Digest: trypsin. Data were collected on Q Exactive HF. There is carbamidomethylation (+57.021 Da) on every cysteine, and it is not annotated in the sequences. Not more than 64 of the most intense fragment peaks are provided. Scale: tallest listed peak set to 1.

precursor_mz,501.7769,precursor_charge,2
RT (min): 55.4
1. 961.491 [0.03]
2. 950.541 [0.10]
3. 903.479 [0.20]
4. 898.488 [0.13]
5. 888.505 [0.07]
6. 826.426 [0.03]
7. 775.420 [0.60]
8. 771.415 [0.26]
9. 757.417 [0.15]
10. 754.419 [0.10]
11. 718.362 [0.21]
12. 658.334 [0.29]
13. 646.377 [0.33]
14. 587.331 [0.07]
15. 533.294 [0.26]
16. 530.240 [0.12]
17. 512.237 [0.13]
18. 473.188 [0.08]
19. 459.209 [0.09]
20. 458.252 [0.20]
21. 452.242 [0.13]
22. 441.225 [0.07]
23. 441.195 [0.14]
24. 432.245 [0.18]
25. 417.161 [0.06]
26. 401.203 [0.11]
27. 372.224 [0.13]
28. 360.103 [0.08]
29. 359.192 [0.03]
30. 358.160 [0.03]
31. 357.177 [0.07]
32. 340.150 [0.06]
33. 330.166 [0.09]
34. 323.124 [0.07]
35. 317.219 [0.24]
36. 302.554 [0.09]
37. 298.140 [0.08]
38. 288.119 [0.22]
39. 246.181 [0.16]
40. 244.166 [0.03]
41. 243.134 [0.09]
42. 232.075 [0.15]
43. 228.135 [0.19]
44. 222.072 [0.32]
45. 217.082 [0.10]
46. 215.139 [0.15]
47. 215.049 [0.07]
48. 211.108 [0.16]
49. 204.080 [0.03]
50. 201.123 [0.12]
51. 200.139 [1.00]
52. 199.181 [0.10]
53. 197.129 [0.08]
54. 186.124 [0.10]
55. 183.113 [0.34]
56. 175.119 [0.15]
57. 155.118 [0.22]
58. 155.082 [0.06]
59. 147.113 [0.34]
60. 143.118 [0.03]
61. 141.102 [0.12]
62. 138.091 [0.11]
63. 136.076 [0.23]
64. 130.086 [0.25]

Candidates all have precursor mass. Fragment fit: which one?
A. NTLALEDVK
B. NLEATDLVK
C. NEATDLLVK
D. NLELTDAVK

D (NLELTDAVK). A count of matched b and y ions gives 3 for A, 7 for B, 3 for C and 10 for D.

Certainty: secure
Peak annotations: 147.113 (y1) | 246.181 (y2) | 317.219 (y3) | 432.245 (y4) | 533.294 (y5) | 646.377 (y6) | 775.420 (y7) | 888.505 (y8) | 228.135 (b2) | 357.177 (b3) | 130.086 (y1-17) | 757.417 (y7-18) | 211.108 (b2-17) | 340.150 (b3-17) | 200.139 (a2) | 197.129 (LT-18 internal) | 215.139 (LT internal) | 217.082 (TD internal) | 243.134 (LE internal) | 288.119 (TDA internal) | 330.166 (LTD internal) | 401.203 (LTDA internal) | 459.209 (ELTD internal)